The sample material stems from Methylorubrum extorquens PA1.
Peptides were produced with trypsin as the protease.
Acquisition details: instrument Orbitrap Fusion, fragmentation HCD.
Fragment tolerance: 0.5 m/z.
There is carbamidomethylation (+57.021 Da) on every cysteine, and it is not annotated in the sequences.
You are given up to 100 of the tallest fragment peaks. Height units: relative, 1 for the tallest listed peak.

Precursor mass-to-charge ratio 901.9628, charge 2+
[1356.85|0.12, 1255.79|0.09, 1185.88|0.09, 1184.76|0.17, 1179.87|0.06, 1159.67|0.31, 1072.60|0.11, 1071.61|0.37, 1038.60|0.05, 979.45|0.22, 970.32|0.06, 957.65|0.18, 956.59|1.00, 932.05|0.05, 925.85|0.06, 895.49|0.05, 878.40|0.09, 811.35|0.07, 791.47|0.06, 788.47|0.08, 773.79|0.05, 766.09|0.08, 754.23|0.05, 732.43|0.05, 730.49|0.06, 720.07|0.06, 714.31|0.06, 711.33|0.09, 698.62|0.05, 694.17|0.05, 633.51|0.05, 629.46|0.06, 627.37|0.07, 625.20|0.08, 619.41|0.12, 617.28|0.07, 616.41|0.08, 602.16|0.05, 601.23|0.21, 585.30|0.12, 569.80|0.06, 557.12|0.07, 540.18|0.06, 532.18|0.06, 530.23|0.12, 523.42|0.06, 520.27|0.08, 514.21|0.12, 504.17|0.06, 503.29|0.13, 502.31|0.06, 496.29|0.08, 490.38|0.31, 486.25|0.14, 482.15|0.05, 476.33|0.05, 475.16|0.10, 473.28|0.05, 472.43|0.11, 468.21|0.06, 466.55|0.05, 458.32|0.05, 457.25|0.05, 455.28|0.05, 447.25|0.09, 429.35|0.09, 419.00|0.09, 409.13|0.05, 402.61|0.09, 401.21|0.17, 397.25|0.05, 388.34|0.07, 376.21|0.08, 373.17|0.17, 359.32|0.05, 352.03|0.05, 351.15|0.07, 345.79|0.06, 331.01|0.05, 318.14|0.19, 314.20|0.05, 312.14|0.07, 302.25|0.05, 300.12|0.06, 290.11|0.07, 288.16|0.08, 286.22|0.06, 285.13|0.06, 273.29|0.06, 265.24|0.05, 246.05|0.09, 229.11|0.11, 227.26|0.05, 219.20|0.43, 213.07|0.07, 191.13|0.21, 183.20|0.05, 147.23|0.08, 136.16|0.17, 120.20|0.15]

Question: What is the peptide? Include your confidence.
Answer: AFVETALDPENLDAAVK
Match confidence: 0.99

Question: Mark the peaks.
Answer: 147.23 is y1+, 388.34 is y4+, 503.29 is y5+, 616.41 is y6+, 730.49 is y7+, 956.59 is y9+, 1071.61 is y10+, 1184.76 is y11+, 1255.79 is y12+, 1356.85 is y13+, 219.20 is b2+, 318.14 is b3+, 447.25 is b4+, 619.41 is b6+, 732.43 is b7+, 486.25 is y5-NH3+, 429.35 is b4-H2O+, 530.23 is b5-H2O+, 601.23 is b6-H2O+, 191.13 is a2+, 520.27 is a5+, 1159.67 is a11+, 120.20 is immonium F, 602.16 is b6-H2O+ iso1, 957.65 is y9+ iso1, 1072.60 is y10+ iso1, 1185.88 is y11+ iso1

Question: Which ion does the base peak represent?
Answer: Ion: y9+. m/z: 956.59. Corresponds to the last 9 residues (PENLDAAVK), charge 1+.

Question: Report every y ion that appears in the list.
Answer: y1, y4, y5, y6, y7, y9, y10, y11, y12 and y13.